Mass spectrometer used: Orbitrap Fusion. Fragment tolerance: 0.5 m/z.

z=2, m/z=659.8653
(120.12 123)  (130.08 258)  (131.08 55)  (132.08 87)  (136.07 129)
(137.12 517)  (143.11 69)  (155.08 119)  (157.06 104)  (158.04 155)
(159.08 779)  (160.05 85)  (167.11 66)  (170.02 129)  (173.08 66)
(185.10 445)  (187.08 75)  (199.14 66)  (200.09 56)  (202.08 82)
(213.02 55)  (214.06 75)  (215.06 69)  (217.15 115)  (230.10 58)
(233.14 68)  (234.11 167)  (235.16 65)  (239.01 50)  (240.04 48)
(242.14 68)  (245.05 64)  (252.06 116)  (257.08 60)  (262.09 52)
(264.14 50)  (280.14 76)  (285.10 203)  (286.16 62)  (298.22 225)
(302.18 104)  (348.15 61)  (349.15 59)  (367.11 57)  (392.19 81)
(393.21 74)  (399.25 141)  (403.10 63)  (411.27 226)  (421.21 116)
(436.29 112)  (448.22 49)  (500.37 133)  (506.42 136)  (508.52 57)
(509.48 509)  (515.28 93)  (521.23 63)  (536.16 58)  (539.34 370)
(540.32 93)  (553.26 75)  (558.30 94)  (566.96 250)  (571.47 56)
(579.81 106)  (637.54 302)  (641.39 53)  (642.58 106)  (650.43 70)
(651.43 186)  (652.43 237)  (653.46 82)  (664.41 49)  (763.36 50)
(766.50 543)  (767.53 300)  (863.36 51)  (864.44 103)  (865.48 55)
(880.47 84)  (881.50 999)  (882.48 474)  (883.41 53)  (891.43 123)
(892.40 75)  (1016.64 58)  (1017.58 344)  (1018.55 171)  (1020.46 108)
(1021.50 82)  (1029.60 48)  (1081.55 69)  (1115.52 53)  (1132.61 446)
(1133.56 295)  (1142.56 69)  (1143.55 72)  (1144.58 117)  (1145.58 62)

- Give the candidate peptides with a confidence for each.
  WDK[Label:13C(6)15N(2)]DNLQILR[Label:13C(6)15N(4)] (almost certain, 99%)

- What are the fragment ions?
  167.11 [y1-H2O], 185.10 [y1], 280.14 [y2-H2O], 298.22 [y2], 302.18 [b2], 411.27 [y3], 421.21 [b3-NH3], 509.48 [y8²⁺], 536.16 [b4-NH3], 539.34 [y4], 540.32 [y4+i], 553.26 [b4], 566.96 [y9²⁺], 652.43 [y5], 653.46 [y5+i], 763.36 [b6-NH3], 766.50 [y6], 767.53 [y6+i], 864.44 [y7-NH3], 865.48 [y7-NH3+i], 880.47 [a7], 881.50 [y7], 882.48 [y7+i], 891.43 [b7-NH3], 892.40 [b7-NH3+i], 1017.58 [y8], 1018.55 [y8+i], 1115.52 [y9-NH3], 1132.61 [y9], 1133.56 [y9+i]

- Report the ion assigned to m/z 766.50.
  You are looking at y6 at m/z 766.50, which corresponds to the last 6 residues (NLQILR), charge 1+.

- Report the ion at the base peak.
  The signal at m/z 881.50 is annotated y7: the last 7 residues (DNLQILR), charge 1+.

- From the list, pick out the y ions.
  y1, y2, y3, y4, y5, y6, y7, y8 and y9.